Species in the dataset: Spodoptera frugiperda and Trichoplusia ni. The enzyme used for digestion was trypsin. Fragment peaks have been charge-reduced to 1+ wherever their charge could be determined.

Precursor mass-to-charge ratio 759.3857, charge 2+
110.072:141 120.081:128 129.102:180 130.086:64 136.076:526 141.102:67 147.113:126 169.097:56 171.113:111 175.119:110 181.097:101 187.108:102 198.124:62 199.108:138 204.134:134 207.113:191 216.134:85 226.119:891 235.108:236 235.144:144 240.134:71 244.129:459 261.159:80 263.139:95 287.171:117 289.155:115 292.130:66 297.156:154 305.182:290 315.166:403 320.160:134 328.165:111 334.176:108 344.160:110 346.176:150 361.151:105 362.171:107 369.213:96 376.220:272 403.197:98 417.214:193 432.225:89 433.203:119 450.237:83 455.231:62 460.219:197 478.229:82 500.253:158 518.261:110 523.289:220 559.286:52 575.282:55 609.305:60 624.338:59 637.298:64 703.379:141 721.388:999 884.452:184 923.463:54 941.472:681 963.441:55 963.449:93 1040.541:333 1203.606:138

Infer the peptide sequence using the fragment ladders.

The precursor's neutral mass is 1516.757 Da, given m/z 759.3857 and charge 2+.

y series, read from the C-terminus, beginning at water plus a proton (19.018):
y1 147.113: +128.095 = K
y2 204.134: +57.021 = G
y3 305.182: +101.048 = T
y4 376.220: +71.038 = A
y5 523.289: +147.069 = F
y6 624.338: +101.049 = T
y7 721.388: +97.050 = P
y8 884.452: +163.064 = Y
y9 941.472: +57.020 = G
y10 1040.541: +99.069 = V
y11 1203.606: +163.065 = Y
What remains between the final y ion and the whole peptide (MH+)? 314.16 = a gap that could be K + W

b ladder from the N-terminus, baseline proton = 1.007:
b ion 244.129: +243.122 = a gap that could be D + K, or R + S
b ion 315.166: +71.037 = A
b ion 478.229: +163.063 = Y

Sequence with mass gaps: [243.122 Da]AYVGYPTFATGK.

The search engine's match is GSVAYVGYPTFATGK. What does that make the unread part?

243.122: GSV, 243.122 by calculation
The whole peptide comes to 1516.756 Da, against 1516.757 measured.

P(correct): 0.99
Interpreted peaks: 120.081 [imm. F]; 129.102 [y1-H2O]; 130.086 [y1-NH3]; 136.076 [imm. Y]; 147.113 [y1]; 171.113 [int(VA)]; 181.097 [int(PT-H2O)]; 187.108 [y2-NH3]; 199.108 [int(PT)]; 204.134 [y2]; 207.113 [int(AY-CO)]; 216.134 [a3]; 226.119 [b3-H2O]; 235.108 [int(AY)]; 235.144 [int(YV-CO)]; 244.129 [b3]; 263.139 [int(YV)]; 287.171 [y3-H2O]; 297.156 [b4-H2O]; 305.182 [y3]; 315.166 [b4]; 320.160 [int(YVG)]; 328.165 [int(PTF-H2O)]; 334.176 [int(VAY)]; 344.160 [int(YPT-H2O)]; 346.176 [int(PTF)]; 362.171 [int(YPT)]; 376.220 [y4]; 417.214 [int(VGYP)]; 450.237 [a5]; 460.219 [b5-H2O]; 478.229 [b5]; 518.261 [int(PTFAT)]; 523.289 [y5]; 559.286 [b6-H2O]; 575.282 [int(PTFATG)]; 624.338 [y6]; 703.379 [y7-H2O]; 721.388 [y7]; 884.452 [y8]; 923.463 [y9-H2O]; 941.472 [y9]; 1040.541 [y10]; 1203.606 [y11]